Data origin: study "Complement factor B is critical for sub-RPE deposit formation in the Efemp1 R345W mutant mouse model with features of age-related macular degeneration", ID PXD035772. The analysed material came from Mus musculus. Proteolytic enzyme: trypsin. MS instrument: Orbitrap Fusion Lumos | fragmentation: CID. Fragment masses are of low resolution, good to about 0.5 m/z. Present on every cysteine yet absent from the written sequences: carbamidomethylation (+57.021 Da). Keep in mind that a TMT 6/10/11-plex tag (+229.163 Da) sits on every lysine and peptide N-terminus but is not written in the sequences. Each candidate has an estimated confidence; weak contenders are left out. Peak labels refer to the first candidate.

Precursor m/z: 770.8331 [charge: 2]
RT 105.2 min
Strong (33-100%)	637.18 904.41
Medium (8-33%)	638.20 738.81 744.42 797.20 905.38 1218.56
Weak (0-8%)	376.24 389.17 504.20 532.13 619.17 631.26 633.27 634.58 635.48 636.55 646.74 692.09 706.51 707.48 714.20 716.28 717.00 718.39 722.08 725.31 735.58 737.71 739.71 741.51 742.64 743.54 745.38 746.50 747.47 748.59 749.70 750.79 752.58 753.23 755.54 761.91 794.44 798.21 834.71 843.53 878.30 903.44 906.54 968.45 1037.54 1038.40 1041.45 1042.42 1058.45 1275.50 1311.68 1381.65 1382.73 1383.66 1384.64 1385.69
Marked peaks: {"y6": 637.18, "y7": 797.20, "b4": 744.42, "b5": 904.41, "b8": 1218.56, "b9": 1275.50, "y6-H2O": 619.17, "b7-NH3": 1041.45, "p-H2O²⁺": 761.91, "y6 isotope": 638.20, "b4 isotope": 745.38, "y7 isotope": 798.21, "b5 isotope": 905.38}
Rank 1: LCQLCPGCGCS
Probability: 0.99
Modified residues: only the fixed ones
Intensity explained: 66%
Bonds covered: 4 of 10
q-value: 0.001
Measured neutral mass: 1539.652 Da
Order not fixed by the main ion series: L1-L4, P6-C8, C10-S11